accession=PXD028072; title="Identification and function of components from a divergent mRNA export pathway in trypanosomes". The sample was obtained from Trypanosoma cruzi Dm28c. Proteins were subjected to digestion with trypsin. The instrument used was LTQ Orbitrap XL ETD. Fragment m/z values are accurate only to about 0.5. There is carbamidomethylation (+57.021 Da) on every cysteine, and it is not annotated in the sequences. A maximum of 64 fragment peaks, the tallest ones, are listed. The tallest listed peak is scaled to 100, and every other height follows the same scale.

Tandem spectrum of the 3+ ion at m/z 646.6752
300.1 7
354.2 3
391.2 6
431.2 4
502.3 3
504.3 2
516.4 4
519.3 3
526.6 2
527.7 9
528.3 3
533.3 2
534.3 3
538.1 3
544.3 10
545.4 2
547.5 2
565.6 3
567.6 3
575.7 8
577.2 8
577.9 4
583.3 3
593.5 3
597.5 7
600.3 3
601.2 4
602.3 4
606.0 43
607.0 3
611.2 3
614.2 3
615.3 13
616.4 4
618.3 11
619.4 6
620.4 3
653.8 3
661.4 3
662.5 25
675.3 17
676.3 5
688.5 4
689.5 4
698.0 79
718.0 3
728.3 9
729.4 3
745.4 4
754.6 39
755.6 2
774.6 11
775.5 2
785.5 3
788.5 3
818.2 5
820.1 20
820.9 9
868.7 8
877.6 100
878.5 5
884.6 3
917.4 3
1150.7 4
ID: ALDMLAIGVHELGNISER (0.99)
PTMs: none
Calculated mass: 1937.0040 Da
Mass error: -0.1 ppm
Cleavages seen: 14 of 17
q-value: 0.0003
Protein: Histidine ammonia-lyase (TCDM_05967, V5BD20)
Location: 246-263
Observed mass: 1937.004 Da
Peak annotations: 300.1 (b3), 391.2 (y3), 431.2 (b4), 504.3 (y4), 527.7 (y9++), 544.3 (b5), 545.4 (b5 isotope), 575.7 (b11++), 577.2 (y10++), 600.3 (y5-H2O), 606.0 (y11++), 615.3 (b6), 616.4 (b6 isotope), 618.3 (y5), 619.4 (y5 isotope), 662.5 (y12++), 675.3 (y6), 676.3 (y6 isotope), 698.0 (y13++), 718.0 (b14++), 728.3 (b7), 729.4 (b7 isotope), 754.6 (y14++), 774.6 (b15++), 785.5 (b8), 788.5 (y7), 820.1 (y15++), 868.7 (y16-H2O++), 877.6 (y16++), 884.6 (b9), 917.4 (y8), 1150.7 (b11)